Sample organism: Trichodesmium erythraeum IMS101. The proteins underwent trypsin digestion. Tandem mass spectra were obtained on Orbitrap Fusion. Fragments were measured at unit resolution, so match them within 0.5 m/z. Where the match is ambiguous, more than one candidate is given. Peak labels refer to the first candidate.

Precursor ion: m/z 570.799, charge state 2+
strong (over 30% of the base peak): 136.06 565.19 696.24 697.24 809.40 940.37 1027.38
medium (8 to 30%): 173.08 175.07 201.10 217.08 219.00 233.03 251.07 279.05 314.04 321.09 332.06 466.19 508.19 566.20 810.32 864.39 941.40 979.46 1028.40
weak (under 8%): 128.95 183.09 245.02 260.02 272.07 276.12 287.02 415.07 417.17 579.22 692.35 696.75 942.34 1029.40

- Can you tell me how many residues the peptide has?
  Its length is 10 residues.

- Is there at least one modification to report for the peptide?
  No reportable modification.

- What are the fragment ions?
  175.07 [y1 +R]; 508.19 [y4 +AVY]; 565.19 [y5 +G]; 696.24 [y6 +M]; 809.40 [y7 +L]; 940.37 [y8 +M]; 1027.38 [y9 +S]; 201.10 [b2 +IS]; 332.06 [b3 +M]; 321.09 [y2-NH3]; 183.09 [b2-H2O]; 314.04 [b3-H2O]; 173.08 [a2]; 417.17 [a4]; 136.06 [immonium Y]; 566.20 [y5 M+1]; 810.32 [y7 M+1]; 941.40 [y8 M+1]; 1028.40 [y9 M+1]

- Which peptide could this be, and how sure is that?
  ISMLMGAVYR, secure

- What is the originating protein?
  Stress protein (Tery_5053, Q10UW4), residues 164 to 173.

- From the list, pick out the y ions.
  y1, y4, y5, y6, y7, y8 and y9.

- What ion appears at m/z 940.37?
  m/z 940.37 is assigned as y8, that is, the last 8 residues (MLMGAVYR), charge 1+.